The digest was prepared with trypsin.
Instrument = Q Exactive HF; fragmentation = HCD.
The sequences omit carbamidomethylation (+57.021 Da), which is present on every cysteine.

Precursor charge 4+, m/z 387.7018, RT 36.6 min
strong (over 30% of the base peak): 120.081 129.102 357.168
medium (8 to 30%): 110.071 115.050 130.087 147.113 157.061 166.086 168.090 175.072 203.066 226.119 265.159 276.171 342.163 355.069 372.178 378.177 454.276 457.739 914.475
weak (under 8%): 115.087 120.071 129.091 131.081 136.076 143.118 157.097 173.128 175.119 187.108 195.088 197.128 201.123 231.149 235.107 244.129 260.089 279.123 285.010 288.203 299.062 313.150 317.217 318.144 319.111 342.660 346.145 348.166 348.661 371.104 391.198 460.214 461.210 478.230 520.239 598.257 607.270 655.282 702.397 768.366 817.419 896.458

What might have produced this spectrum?
SDGVFKPDTFHGLK
Estimated confidence: firm

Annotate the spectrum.
H immonium at 110.07; F immonium at 120.08; y_1-H2O at 129.10; y_1-NH3 at 130.09; y_1 at 147.11; a_2 at 175.07; y_5 3+ at 201.12; b_2 at 203.07; b_3 at 260.09; y_3 at 317.22; y_4 at 454.28; y_8 2+ at 457.74; int. PDTFHG at 655.28; y_6 at 702.40; y_7 at 817.42; y_8-H2O at 896.46; y_8 at 914.48

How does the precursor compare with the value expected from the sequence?
By calculation the m/z is 387.7018, which means an error of +0.1 ppm.

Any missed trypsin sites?
No missed sites.